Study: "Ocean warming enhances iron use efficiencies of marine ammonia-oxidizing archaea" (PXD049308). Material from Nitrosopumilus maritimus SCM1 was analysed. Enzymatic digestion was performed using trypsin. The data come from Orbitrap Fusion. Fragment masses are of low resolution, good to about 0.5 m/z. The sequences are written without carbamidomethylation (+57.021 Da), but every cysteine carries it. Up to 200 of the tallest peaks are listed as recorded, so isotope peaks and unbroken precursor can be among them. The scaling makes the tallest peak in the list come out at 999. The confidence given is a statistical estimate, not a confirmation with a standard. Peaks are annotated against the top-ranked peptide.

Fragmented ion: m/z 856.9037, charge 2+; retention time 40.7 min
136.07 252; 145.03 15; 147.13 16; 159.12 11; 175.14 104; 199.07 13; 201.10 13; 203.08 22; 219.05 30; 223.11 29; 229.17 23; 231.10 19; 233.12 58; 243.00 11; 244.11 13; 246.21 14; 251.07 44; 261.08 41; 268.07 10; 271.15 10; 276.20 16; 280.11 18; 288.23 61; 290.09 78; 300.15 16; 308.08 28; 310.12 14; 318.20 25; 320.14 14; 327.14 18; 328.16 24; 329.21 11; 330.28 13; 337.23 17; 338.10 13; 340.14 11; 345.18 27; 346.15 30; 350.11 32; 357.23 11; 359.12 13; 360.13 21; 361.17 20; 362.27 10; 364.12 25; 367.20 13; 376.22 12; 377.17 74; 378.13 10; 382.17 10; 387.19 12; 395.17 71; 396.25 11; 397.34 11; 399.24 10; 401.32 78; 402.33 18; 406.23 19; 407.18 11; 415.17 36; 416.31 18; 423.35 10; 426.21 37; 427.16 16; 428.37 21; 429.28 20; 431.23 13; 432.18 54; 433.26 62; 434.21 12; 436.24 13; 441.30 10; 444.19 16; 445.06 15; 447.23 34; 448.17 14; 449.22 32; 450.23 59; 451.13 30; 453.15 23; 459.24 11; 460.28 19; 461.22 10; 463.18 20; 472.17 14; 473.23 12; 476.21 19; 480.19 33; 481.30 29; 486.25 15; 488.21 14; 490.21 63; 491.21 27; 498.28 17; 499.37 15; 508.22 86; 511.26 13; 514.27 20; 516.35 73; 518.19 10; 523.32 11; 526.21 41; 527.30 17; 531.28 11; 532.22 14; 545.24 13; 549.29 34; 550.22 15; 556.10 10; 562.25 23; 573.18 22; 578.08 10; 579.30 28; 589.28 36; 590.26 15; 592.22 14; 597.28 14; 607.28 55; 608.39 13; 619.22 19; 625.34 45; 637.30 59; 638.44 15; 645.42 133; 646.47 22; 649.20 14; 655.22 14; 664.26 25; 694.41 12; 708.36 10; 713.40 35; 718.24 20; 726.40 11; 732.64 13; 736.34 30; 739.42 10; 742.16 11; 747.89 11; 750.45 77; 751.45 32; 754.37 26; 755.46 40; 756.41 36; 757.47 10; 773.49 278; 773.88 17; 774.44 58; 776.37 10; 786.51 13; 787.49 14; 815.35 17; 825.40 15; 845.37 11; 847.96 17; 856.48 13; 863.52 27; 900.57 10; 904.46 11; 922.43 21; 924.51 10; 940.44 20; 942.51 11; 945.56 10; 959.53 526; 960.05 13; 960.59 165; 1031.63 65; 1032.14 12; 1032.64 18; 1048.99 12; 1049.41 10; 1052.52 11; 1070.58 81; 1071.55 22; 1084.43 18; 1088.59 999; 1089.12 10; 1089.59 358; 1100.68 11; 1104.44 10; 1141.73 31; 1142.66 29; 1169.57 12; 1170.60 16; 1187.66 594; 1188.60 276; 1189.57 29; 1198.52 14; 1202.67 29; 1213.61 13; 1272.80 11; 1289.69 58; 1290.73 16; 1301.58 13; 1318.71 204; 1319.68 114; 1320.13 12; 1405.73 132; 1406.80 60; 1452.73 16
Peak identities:
1088.59 → y8
1187.66 → y9
959.53 → y7
773.49 → y6
1188.60 → y9 isotope
136.07 → immonium Y
1318.71 → y10
645.42 → y5
1405.73 → y11
1319.68 → y10 isotope
175.14 → y1
508.22 → b5-H2O
1070.58 → y8-H2O
290.09 → b3-H2O
401.32 → y3
377.17 → b4-H2O
516.35 → y4
395.17 → b4
288.23 → y2
1406.80 → y11 isotope
607.28 → b6-H2O
625.34 → b6
526.21 → b5
755.46 → y6-H2O
736.34 → b7-H2O
308.08 → b3
754.37 → b7
646.47 → y5 isotope
922.43 → b8-H2O
940.44 → b8
402.33 → y3 isotope
527.30 → b5 isotope
608.39 → b6-H2O isotope
396.25 → b4 isotope
378.13 → b4-H2O isotope
Call: GSYSMVEWQEDLIR - firm
Formula: C75H113N19O25S | Theoretical neutral mass: 1711.7876 Da | Precursor error: +3.1 ppm | Explained intensity: 55% | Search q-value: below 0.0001 | Measured neutral mass: 1711.793 Da | Order taken from the database: G1-Y3